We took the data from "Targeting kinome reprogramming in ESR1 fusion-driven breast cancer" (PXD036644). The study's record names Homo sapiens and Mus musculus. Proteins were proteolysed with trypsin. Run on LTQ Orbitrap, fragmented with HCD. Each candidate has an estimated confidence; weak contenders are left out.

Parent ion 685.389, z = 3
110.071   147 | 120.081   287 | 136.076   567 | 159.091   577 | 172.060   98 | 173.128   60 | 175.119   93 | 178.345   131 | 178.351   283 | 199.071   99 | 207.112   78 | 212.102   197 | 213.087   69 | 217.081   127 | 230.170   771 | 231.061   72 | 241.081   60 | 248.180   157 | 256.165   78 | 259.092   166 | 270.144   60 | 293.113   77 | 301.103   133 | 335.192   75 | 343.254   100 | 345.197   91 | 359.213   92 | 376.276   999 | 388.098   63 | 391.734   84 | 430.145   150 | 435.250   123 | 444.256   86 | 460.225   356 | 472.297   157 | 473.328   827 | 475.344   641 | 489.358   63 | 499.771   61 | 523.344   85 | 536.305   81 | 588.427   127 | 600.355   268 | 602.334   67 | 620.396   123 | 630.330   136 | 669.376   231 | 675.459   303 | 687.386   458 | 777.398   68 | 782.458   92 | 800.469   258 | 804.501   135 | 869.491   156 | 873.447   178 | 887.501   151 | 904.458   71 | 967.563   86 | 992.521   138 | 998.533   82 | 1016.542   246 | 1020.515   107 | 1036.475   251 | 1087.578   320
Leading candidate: [TMT6plex]-ELQSISEAYESLVK[TMT6plex]
Conf.: 0.90
Calculated mass: 2053.1349 Da
Bond coverage: 13 of 13
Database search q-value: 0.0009
Protein match: Angiomotin-like protein 1 (Amotl1, Q9D4H4)
Measured neutral mass: 2053.145 Da
Marked peaks:
110.071   147 ? | 120.081   287 ? | 136.076   567 imm(Y) | 159.091   577 ? | 172.060   98 ? | 173.128   60 ? | 175.119   93 ? | 178.345   131 ? | 178.351   283 ? | 199.071   99 internal-SE-H2O | 207.112   78 ? | 212.102   197 ? | 213.087   69 ? | 217.081   127 internal-SE | 230.170   771 whole tag | 231.061   72 ? | 241.081   60 ? | 248.180   157 ? | 256.165   78 ? | 259.092   166 ? | 270.144   60 ? | 293.113   77 internal-YE | 301.103   133 ? | 335.192   75 ? | 343.254   100 ? | 345.197   91 ? | 359.213   92 b(1) | 376.276   999 y(1) | 388.098   63 ? | 391.734   84 ? | 430.145   150 ? | 435.250   123 ? | 444.256   86 ? | 460.225   356 ? | 472.297   157 b(2) | 473.328   827 ? | 475.344   641 y(2) | 489.358   63 ? | 499.771   61 ? | 523.344   85 ? | 536.305   81 ? | 588.427   127 y(3) | 600.355   268 b(3) | 602.334   67 ? | 620.396   123 ? | 630.330   136 ? | 669.376   231 b(4)-H2O | 675.459   303 y(4) | 687.386   458 b(4) | 777.398   68 ? | 782.458   92 b(5)-H2O | 800.469   258 b(5) | 804.501   135 y(5) | 869.491   156 b(6)-H2O | 873.447   178 ? | 887.501   151 b(6) | 904.458   71 ? | 967.563   86 y(6) | 992.521   138 ? | 998.533   82 b(7)-H2O | 1016.542   246 b(7) | 1020.515   107 ? | 1036.475   251 ? | 1087.578   320 b(8)